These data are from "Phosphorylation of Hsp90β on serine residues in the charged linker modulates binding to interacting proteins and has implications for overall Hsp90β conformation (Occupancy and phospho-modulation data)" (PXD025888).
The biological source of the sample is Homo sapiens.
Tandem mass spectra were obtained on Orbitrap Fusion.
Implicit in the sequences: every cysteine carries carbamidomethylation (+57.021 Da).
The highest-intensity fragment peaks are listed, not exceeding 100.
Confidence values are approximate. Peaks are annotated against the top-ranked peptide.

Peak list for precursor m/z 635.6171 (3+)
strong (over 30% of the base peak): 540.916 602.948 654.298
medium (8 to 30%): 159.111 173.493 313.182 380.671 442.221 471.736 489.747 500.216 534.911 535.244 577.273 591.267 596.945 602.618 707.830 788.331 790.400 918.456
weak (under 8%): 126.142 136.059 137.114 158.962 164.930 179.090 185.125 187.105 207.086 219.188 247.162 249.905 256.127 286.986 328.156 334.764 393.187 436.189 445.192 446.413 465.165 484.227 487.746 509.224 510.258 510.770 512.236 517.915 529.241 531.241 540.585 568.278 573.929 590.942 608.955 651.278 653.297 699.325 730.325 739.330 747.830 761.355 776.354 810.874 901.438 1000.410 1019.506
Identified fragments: 185.13 y1 +R[+10.0083], 313.18 y2 +Q, 442.22 y3 +E, 654.30 y5 +PD, 790.40 y6 +K[+8.0142], 918.46 y7 +Q, 1019.51 y8 +T, 510.26 y8^2, 707.83 y12^2, 776.35 y13^2 +H, 517.92 y13^3, 187.11 b2 +SV, 901.44 y7-NH3, 699.33 y12-NH3^2, 810.87 y14-H3PO4^2, 256.13 b3-H3PO4, 393.19 b4-H3PO4, 651.28 b7-H3PO4, 788.33 b8-H3PO4, 445.19 b9-H3PO4^2, 509.22 b10-H3PO4^2, 577.27 b11-H3PO4^2, 747.83 b14-H3PO4^2, 159.11 a2, 602.95 p-H3PO4^3
Candidates, best first:
- SVS[+79.9663]HGSNHTQK[+8.0142]PDEQR[+10.0083] (0.90)
- S[+79.9663]VSHGSNHTQK[+8.0142]PDEQR[+10.0083] (0.05)
The doubt is over which residue is modified.
Mods: phosphorylation on S3, a heavy SILAC label on K11 and a heavy SILAC label on R16; Bonds covered: 10 of 15; Taxon: Homo sapiens; Precursor neutral mass: 1903.829 Da; Order not fixed by the main ion series: S1-V2, G5-H8, P12-D13